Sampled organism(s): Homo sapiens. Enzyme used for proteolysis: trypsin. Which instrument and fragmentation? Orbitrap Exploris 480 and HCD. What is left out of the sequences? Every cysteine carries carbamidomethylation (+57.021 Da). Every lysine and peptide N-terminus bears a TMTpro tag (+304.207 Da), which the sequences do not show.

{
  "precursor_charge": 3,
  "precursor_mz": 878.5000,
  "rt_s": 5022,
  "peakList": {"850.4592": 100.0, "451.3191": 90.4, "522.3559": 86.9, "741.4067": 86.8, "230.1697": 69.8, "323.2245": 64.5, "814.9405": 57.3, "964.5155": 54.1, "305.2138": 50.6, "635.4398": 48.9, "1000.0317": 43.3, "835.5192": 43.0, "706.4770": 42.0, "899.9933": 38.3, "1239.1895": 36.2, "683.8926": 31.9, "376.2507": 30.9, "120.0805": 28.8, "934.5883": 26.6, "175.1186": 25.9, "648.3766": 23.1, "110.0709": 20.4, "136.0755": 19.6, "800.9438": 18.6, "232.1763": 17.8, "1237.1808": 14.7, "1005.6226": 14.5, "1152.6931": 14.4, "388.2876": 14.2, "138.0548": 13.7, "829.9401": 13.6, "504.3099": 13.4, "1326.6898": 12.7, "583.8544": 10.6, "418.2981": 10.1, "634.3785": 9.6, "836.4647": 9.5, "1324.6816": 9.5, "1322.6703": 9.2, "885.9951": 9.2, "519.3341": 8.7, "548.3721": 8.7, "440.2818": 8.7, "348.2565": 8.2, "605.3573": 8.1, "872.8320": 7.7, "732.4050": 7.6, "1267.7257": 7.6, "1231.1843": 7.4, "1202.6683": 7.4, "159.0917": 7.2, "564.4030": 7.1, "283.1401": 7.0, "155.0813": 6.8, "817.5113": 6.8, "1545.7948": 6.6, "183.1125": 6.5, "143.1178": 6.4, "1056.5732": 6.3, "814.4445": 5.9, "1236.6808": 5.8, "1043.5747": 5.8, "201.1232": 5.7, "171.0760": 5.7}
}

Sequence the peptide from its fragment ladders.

Taking the precursor at m/z 878.5000 with its charge of 3+, we get a neutral mass of 2632.478 Da.

y ladder as read from the C-terminus, with water plus a proton (19.018) as the base:
y1 451.3191: +432.3013 = K(+304.21)
y2 522.3559: +71.0368 = A
y3 635.4398: +113.0839 = L/I
y4 706.4770: +71.0372 = A
y5 835.5192: +129.0422 = E
y6 934.5883: +99.0691 = V
y7 1005.6226: +71.0343 = A
y8 1152.6931: +147.0705 = F
y9 1267.7257: +115.0326 = D
MH+ exceeds the last y ion by 1365.76, corresponding to an unread stretch

b series, read from the N-terminus, starting from a proton (1.007):
b1 376.2507: +375.2434 = A with the terminal +304.21
b2 504.3099: +128.0592 = Q
b3 605.3573: +101.0474 = T

The complement of y 1267.7257 lies 761.41 from b 605.3573: an unread stretch

The steps fix AQT[gap 761.41]DFAVEALAK, where a mass stands for residues that they leave open. Any L could be I.

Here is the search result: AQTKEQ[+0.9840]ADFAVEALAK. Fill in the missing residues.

Gap 761.41 -> K[+304.2071]EQ[+0.9840]A (761.424)
Its calculated mass is 2632.489 Da, and the precursor gives 2632.478.

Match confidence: secure, 99%
Labelled peaks: 451.32 (y1); 522.36 (y2); 635.44 (y3); 706.48 (y4); 835.52 (y5); 934.59 (y6); 1005.62 (y7); 1152.69 (y8); 1267.73 (y9); 376.25 (b1); 504.31 (b2); 605.36 (b3); 519.33 (b4(2+)); 583.85 (b5(2+)); 648.38 (b6(2+)); 683.89 (b7(2+)); 741.41 (b8(2+)); 814.94 (b9(2+)); 850.46 (b10(2+)); 899.99 (b11(2+)); 964.52 (b12(2+)); 1000.03 (b13(2+)); 1056.57 (b14(2+)); 817.51 (y5-H2O); 732.41 (b8-H2O(2+)); 348.26 (a1); 872.83 (precursor-NH3(3+)); 120.08 (Imm-F); 305.21 (cleaved tag)